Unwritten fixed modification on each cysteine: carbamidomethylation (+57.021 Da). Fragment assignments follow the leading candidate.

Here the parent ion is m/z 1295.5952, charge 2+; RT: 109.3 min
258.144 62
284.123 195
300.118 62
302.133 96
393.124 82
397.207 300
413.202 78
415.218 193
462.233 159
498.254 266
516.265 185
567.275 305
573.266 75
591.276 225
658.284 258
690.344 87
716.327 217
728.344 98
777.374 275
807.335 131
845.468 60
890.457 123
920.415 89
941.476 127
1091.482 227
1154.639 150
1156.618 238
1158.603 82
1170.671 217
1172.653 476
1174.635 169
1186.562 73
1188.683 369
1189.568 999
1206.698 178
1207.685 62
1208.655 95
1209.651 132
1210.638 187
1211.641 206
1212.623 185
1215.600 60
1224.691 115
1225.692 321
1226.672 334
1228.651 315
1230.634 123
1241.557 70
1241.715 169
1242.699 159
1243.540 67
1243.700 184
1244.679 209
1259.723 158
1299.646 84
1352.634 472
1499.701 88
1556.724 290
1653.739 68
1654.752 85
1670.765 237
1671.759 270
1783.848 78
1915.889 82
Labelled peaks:
ion	m/z
y3	462.233
y4	591.276
y5	690.344
y6	777.374
y7	890.457
y10	1189.568
y11	1352.634
y12	1499.701
y13	1556.724
y14	1670.765
y15	1783.848
b3	302.133
b4	415.218
b5	516.265
b7	807.335
b8	920.415
b10	1091.482
y2-H2O	258.144
y4-H2O	573.266
y14-NH3	1653.739
b3-H2O	284.123
b4-H2O	397.207
b5-H2O	498.254
b6-H2O	658.284
internal PSD	300.118
internal TCM	393.124
internal PSDI	413.202
y14-NH3+i	1654.752
y14+i	1671.759
Peptide matches:
1. [Formyl]-SVSLTCMINGFYPSDISVEWEK | 85%
Modifications: formylation on the N-terminus
Precursor mass error: -0.3 ppm
Backbone bonds with an ion: 14 of 21
Precursor neutral mass: 2589.176 Da
Stretches of unproven order: S1-S3, C6-M7, P13-D15, W20-K22

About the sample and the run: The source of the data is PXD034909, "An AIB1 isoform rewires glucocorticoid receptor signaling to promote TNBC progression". Species sampled: Homo sapiens. Enzymatic digestion was performed using trypsin. Precursors were fragmented using HCD; instrument: Orbitrap Fusion Lumos.